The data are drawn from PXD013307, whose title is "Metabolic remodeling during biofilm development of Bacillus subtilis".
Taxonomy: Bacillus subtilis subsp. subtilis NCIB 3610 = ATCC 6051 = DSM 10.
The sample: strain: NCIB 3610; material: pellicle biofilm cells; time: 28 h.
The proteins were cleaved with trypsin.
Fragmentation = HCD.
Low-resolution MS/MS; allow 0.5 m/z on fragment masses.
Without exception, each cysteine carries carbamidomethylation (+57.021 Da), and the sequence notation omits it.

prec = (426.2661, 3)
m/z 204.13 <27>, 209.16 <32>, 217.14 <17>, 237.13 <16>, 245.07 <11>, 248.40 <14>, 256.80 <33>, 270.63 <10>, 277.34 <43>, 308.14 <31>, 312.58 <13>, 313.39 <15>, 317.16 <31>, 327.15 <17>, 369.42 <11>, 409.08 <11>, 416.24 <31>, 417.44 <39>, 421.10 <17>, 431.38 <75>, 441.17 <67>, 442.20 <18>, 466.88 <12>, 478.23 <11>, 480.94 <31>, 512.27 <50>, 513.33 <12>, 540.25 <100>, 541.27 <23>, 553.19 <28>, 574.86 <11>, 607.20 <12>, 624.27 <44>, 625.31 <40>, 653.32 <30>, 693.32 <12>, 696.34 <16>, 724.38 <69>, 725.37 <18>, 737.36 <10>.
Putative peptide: GRLNVLAHVLGK - 99%
Mods: none
Molecular formula: C57H101N19O14
Calculated mass: 1275.7775 Da
Precursor mass error: -0.8 ppm
Bonds covered: 7 of 11
Residues the ladder does not order: G1-N4, G11-K12
Peak annotations:
204.13	y2
317.16	y3
416.24	y4
553.19	y5
277.34	y5 2+
624.27	y6
312.58	y6 2+
737.36	y7
369.42	y7 2+
441.17	b4
540.25	b5
270.63	b5 2+
653.32	b6
724.38	b7
431.38	b8 2+
480.94	b9 2+
327.15	b3 or b6 2+
442.20	b4 isotope
541.27	b5 isotope
725.37	b7 isotope